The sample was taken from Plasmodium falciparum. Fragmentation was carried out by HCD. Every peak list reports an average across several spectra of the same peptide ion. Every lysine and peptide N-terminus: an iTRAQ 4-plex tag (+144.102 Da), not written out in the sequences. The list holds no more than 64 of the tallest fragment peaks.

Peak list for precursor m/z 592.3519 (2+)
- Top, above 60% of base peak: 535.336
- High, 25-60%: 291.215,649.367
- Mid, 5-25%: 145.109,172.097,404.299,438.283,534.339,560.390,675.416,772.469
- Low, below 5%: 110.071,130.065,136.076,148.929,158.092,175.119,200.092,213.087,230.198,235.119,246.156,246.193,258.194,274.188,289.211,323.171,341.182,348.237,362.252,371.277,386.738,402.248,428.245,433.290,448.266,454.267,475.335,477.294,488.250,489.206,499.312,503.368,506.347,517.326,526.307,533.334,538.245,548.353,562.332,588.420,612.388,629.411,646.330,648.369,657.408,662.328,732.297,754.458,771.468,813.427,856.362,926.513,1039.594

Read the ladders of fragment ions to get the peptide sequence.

From precursor m/z 592.3519 and charge 2+, the neutral mass comes to 1182.689 Da.

With water plus a proton (19.018) as the starting point, the y ladder from the C-terminus reads:
y1 291.215: +272.197 = K(+144.10)
y2 438.283: +147.068 = F
y3 535.336: +97.053 = P
y5 813.427: +278.091 = a mass that would fit D + Y, or F + M, or M + M(+15.99)
y6 926.513: +113.086 = L/I
From the end of the y ladder to the whole peptide (MH+): 257.18 = L/I with the terminal +144.10

b ions read from the N-terminal end; the starting point is a proton (1.007):
b1 258.194: +257.187 = L/I with the terminal +144.10
b2 371.277: +113.083 = L/I
b3 534.339: +163.062 = Y
b4 649.367: +115.028 = D
From: last b ion; to: whole peptide (MH+ - H2O); difference: 516.32 = a stretch that the mass alone does not identify

The peptide matched here is LLYDPFK; its mass is calculated as 1182.689 Da. Caveat: nothing in these steps tells L from I.

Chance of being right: 0.99
Fragment ions: 136.076 [imm(Y)], 145.109 [whole tag], 213.087 [DP internal], 230.198 [a1], 258.194 [b1], 274.188 [y1-NH3], 291.215 [y1], 371.277 [b2], 438.283 [y2], 506.347 [a3], 517.326 [y3-H2O], 534.339 [b3], 535.336 [y3], 649.367 [b4], 813.427 [y5], 926.513 [y6]